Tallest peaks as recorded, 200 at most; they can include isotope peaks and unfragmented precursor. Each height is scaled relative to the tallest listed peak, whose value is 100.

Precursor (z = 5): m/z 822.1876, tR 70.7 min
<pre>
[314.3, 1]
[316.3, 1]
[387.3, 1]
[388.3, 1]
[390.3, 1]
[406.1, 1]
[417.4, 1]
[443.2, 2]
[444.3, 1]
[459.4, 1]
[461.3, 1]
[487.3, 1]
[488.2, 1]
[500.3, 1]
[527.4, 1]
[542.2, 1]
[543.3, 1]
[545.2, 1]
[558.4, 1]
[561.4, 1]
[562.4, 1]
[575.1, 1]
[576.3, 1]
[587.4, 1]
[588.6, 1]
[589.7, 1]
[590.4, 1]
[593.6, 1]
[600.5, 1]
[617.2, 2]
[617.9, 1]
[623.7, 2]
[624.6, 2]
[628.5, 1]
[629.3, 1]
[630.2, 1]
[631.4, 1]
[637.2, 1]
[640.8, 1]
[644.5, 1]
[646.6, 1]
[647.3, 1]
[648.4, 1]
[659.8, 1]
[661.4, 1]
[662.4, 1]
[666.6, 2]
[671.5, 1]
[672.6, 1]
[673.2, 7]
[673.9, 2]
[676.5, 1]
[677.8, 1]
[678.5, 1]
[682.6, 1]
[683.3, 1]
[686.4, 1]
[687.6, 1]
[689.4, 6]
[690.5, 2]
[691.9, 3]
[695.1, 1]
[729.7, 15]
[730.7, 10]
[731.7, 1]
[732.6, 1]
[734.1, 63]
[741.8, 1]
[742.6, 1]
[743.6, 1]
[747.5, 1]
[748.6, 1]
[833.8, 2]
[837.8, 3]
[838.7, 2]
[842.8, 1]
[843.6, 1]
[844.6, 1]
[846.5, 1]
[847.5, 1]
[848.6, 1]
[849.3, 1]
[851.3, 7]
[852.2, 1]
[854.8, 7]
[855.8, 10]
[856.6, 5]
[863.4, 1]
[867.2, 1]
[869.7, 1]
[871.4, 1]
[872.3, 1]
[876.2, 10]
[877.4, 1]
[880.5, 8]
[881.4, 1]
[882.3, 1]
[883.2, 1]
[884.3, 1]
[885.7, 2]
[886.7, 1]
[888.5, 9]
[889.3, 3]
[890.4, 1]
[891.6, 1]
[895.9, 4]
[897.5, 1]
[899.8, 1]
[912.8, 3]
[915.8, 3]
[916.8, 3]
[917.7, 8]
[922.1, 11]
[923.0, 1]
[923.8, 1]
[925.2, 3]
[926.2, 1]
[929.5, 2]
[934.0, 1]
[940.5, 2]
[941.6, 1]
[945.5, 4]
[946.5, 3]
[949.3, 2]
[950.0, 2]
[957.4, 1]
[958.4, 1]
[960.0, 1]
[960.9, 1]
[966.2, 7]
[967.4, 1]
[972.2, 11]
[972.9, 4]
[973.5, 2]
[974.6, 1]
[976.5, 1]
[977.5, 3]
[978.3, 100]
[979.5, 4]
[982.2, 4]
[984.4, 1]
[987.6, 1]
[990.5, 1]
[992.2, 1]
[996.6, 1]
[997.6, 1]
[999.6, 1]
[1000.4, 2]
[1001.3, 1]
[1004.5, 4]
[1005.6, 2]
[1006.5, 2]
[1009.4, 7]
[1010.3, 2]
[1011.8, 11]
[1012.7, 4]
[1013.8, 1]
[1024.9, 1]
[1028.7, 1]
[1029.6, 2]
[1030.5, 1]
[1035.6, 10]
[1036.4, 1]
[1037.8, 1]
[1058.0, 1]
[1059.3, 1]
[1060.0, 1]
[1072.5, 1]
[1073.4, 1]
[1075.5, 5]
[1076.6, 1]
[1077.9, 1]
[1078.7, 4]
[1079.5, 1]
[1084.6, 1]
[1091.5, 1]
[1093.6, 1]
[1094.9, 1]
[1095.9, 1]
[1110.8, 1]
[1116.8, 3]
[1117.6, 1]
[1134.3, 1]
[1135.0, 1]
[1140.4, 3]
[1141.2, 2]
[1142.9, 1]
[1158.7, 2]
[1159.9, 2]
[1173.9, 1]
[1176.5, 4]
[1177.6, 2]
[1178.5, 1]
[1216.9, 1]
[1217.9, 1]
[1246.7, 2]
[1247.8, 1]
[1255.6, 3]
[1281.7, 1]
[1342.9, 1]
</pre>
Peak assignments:
1078.7	y10
888.5	y26^3
922.1	y27^3 +T
1011.8	y30^3 +TPA
1035.6	y31^3 +A
443.2	b4
689.4	b6 +FV
1075.5	b10
1176.5	b11 +T
1255.6	b12-H2O
972.2	y29-H2O^3 or y29-NH3^3
444.3	b4 13C
690.5	b6 13C
1076.6	b10 13C
1079.5	y10 13C
1177.6	b11 13C
Interpretation: LAEEFVADEATPATTENEATPAHGEHAAPAGHHGEIAETK
Confidence: high, 98%
Theoretical neutral mass: 4105.8890 Da
Precursor mass error: +3.1 ppm
Matched intensity: 14%
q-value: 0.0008
Protein: A rare lipoprotein A (rlpA, Q6MI39)
Organism: Bdellovibrio bacteriovorus
Neutral mass: 4105.902 Da
Residues the ladder does not order: L1-E4, F5-V6, A7-E9, P12-A13, T15-A30, G31-K40

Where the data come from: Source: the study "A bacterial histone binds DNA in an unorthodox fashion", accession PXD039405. Conditions of this sample: organism: Bdellovibrio bacteriovorus; material: cells; extract: sucrose gradient top fraction (soluble cytosolic proteins); method: LTQ Orbitrap Velos, CID, 120 min stepped gradient. The protease used was trypsin. Fragmented by CID. MS2 resolution: low (0.5 m/z tolerance).